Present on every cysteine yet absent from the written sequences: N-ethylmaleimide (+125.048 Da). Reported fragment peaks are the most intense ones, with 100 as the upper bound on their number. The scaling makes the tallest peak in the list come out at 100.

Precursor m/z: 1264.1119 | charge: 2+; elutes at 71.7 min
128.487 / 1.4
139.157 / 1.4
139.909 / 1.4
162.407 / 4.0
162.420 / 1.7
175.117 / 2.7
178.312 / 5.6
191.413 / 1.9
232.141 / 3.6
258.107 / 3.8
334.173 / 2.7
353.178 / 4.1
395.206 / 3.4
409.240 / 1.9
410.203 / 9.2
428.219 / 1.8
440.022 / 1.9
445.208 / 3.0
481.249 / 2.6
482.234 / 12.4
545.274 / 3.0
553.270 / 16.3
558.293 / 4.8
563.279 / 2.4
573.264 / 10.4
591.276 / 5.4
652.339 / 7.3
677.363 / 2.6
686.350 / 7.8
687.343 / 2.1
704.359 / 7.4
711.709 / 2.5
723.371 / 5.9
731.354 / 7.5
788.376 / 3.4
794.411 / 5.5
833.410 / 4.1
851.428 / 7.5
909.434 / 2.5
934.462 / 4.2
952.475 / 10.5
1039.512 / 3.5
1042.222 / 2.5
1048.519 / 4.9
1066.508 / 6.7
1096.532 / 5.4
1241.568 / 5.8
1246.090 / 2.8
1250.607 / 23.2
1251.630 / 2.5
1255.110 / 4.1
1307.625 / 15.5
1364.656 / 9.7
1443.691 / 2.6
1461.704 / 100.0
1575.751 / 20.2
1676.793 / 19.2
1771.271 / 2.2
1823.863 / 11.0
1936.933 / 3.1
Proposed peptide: EQLGYLFTNPGGPGGSGTAAVASYGR
Match probability: 99%
Modified residues: none | Bond coverage: 20 of 25 | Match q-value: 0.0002 | Protein: FGENESH: predicted gene_3.453 protein (FGENESH: predicted gene_3.453, A0A0K3CG16) | Precursor neutral mass: 2526.209 Da | Residues whose order the peaks leave open: E1-Q2, L3-Y5, P13-G14, G17-T18
Labelled peaks: 175.117 [y1], 232.141 [y2], 258.107 [b2], 334.173 [int LGY], 353.178 [b3-H2O], 395.206 [y3], 410.203 [b4-H2O], 482.234 [y4], 553.270 [y5], 563.279 [a5], 573.264 [b5-H2O], 591.276 [b5], 652.339 [y6], 686.350 [b6-H2O], 704.359 [b6], 723.371 [y7], 731.354 [y17^2], 788.376 [y18^2], 794.411 [y8], 833.410 [b7-H2O], 851.428 [b7], 934.462 [b8-H2O], 952.475 [b8], 1039.512 [y11], 1066.508 [b9], 1096.532 [y12], 1250.607 [y14], 1255.110 [precursor-H2O^2], 1307.625 [y15], 1364.656 [y16], 1443.691 [y17-H2O], 1461.704 [y17], 1575.751 [b16], 1676.793 [y19], 1823.863 [y20], 1936.933 [y21]

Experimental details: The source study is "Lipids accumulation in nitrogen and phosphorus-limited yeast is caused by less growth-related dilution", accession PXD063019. Species listed for the study: Yarrowia lipolytica and Rhodotorula toruloides. Sample conditions: strain: IFO0880; material: cells; method: label-free data-dependent acquisition, Orbitrap Fusion Lumos. Digestion protease: trypsin. The technique used to fragment the peptides was HCD.